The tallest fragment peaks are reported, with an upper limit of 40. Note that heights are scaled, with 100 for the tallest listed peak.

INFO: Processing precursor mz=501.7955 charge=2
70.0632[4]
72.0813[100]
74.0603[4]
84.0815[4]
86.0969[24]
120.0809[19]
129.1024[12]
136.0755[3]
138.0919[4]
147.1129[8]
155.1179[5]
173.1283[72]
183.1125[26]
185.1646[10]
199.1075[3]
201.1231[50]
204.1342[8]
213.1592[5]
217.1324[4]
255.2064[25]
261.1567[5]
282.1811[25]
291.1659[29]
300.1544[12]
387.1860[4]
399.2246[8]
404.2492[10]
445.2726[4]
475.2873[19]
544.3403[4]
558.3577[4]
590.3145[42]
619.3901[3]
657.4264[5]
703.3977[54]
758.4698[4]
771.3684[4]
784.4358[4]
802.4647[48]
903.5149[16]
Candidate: VTVLDALSGK (prob. 99%)
Species: Sordaria macrospora | Precursor neutral mass: 1001.576 Da | Stretches of unproven order: none
What each peak is:
147.1129	y1+
204.1342	y2+
291.1659	y3+
404.2492	y4+
475.2873	y5+
590.3145	y6+
703.3977	y7+
802.4647	y8+
903.5149	y9+
201.1231	b2+
129.1024	y1-H2O+
183.1125	b2-H2O+
282.1811	b3-H2O+
173.1283	a2+
185.1646	int. VL-CO
213.1592	int. VL
300.1544	int. LDA
387.1860	int. DALS
399.2246	int. VLDA
72.0813	imm V
74.0603	imm T
84.0815	imm K-NH3
86.0969	imm L/I

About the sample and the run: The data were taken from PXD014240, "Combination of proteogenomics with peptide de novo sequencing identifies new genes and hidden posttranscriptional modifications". Source organism: Sordaria macrospora. The peptides come from proteins digested with trypsin.